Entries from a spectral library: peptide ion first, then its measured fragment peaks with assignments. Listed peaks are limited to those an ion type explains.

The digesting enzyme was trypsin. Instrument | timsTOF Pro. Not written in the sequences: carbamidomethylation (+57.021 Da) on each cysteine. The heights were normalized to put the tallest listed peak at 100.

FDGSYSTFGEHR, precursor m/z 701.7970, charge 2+
  320.120 12 "b3+"
  389.145 7 "b4-H2O+"
  407.150 4 "b4+"
  441.215 6 "y3+"
  481.212 5 "y4-NH3+"
  498.721 4 "y8++"
  533.237 4 "y9-H2O++"
  552.198 14 "b5-H2O+"
  570.208 7 "b5+"
  570.751 18 "y10++"
  571.256 20 "y10++ M+1"
  627.294 4 "y5-H2O+"
  628.263 10 "y11++"
  645.302 36 "y5+"
  692.791 5 "prec-H2O++"
  746.348 49 "y6+"
  815.372 4 "y7-H2O+"
  833.381 100 "y7+"
  887.340 4 "b8-H2O+"
  996.447 37 "y8+"
  1140.500 6 "y10+"
  1141.506 7 "y10+ M+1"
  1255.520 4 "y11+"
Probability correct: 0.99

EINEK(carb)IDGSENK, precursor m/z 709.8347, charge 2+
  357.171 12 "b3+"
  468.202 36 "b4-H2O+"
  486.211 9 "b4+"
  534.246 36 "y5+"
  580.260 9 "y10-NH3++"
  588.773 29 "y10++"
  636.794 11 "y11-NH3++"
  639.296 13 "b5-H2O+"
  649.269 100 "y6+"
  700.823 14 "prec-H2O++"
  744.335 7 "y7-H2O+"
  762.359 42 "y7+"
  885.407 8 "b7+"
  916.432 10 "y8-NH3+"
  1062.493 9 "y9+"
  1063.500 9 "y9+ M+1"
Probability correct: 0.90